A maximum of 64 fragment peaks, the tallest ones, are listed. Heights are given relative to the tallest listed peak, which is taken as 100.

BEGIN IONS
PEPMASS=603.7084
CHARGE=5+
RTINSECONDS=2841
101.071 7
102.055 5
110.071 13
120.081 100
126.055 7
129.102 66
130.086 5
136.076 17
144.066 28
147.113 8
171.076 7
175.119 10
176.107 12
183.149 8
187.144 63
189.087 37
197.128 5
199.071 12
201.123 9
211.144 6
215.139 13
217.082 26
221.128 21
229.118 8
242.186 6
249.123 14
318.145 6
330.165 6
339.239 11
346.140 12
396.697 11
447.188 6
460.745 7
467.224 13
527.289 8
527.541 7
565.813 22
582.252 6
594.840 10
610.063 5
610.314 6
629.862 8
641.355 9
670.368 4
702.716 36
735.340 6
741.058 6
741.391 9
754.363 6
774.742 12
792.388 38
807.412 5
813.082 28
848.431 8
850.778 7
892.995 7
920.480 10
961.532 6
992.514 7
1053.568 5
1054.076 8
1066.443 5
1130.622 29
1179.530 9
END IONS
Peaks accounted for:
ion	m/z
Imm-E	102.06
Imm-H	110.07
Imm-F	120.08
Imm-Y	136.08
y(1)	175.12
internal PI-CO	183.15
internal TI-CO	187.14
a(2)	189.09
internal TI-H2O	197.13
b(2)-H2O	199.07
internal ID-CO	201.12
internal PI	211.14
internal TI	215.14
b(2)	217.08
internal TF-CO	221.13
internal ID	229.12
internal IK	242.19
internal TF	249.12
internal TID	330.17
internal IKP	339.24
b(3)-H2O	346.14
y(6)++	396.70
b(4)-H2O	447.19
y(7)++	460.75
y(3)	467.22
y(9)++	565.81
y(4)	582.25
y(10)++	629.86
y(16)+++	641.36
y(17)+++	670.37
y(18)+++	702.72
y(19)+++	741.06
y(19)+++ iso1	741.39
y(20)+++	774.74
y(6)	792.39
y(21)+++	813.08
y(22)+++	850.78
y(15)++	893.00
y(7)	920.48
y(16)++	961.53
y(18)++	1053.57
y(18)++ iso1	1054.08
y(9)	1130.62
Interpretation: DTFTIDTDPSHNEGIIKPIKPLDYER (prob. 0.99)
Elemental formula: C134H208N34O45; Precursor error: +0.8 ppm; Explained intensity: 75%; Backbone bonds with an ion: 16 of 25; Neutral mass: 3013.506 Da

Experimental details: The enzyme used for digestion was trypsin. Analysis was carried out on Q Exactive HF-X.